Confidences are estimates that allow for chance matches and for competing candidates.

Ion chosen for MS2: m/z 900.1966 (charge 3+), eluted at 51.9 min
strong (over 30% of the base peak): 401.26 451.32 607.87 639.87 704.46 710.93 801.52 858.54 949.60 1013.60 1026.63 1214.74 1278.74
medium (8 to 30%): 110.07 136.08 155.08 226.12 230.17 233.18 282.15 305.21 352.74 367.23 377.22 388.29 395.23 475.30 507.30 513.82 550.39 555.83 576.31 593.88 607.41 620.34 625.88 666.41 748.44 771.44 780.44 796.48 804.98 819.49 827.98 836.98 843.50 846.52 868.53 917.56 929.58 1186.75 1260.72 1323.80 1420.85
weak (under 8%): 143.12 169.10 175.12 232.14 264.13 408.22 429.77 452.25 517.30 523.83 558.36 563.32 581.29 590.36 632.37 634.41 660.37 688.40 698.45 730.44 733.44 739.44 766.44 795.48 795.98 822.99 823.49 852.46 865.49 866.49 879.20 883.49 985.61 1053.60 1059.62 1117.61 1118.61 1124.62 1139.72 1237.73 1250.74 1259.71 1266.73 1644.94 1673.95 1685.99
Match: [TMTpro]-M[Oxidation]EK[TMTpro]PPAPPSLPAGPPGVK[TMTpro]
Est. probability: 0.99
Modifications: a TMTpro tag on the N-terminus, oxidation on M1, a TMTpro tag on K3 and a TMTpro tag on K18
Chemical formula: C105[13C]21H207N23[15N]6O32S
Matched intensity: 69%
Bonds covered: 15 of 17
Source protein: Splicing factor 3A subunit 2 (SF3A2, Q15428)
Residues: 214-231
Measured neutral mass: 2697.568 Da
Residues whose order the peaks leave open: P5-A6, P8-S9
Annotation:
155.08 internal GP
169.10 internal PA
226.12 internal PAG
264.13 internal PPS-H2O
282.15 internal PPS
305.21 cleaved tag
352.74 y4²⁺
395.23 internal PPSL
401.26 y5²⁺
429.77 y6²⁺
451.32 y1
452.25 b1
507.30 b3²⁺
513.82 y8²⁺
517.30 b2-CH4SO
550.39 y2
555.83 b4²⁺
563.32 internal PAPPSL
581.29 b2
607.41 y3
639.87 b6²⁺
688.40 b7²⁺
698.45 internal K[TMTpro]PPA
704.46 y4
710.93 y12²⁺
771.44 b9-H2O²⁺
780.44 b9²⁺
801.52 y5
827.98 b10-H2O²⁺
836.98 b10²⁺
843.50 y15²⁺
858.54 y6
929.58 y7
949.60 b3-CH4SO
985.61 a3
1013.60 b3
1026.63 y8
1139.72 y9
1214.74 b6-CH4SO
1250.74 a6
1260.72 b6-H2O
1278.74 b6
1323.80 y11
1420.85 y12
1685.99 y15

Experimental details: The analysed material came from Homo sapiens. Sample details: material: cells; health: childhood B cell precursor acute lymphoblastic leukemia; extract: soluble protein after heat treatment; fraction: 55. Protein cleavage by trypsin. The fragmentation method was HCD, and the measurements were made on Q Exactive HF.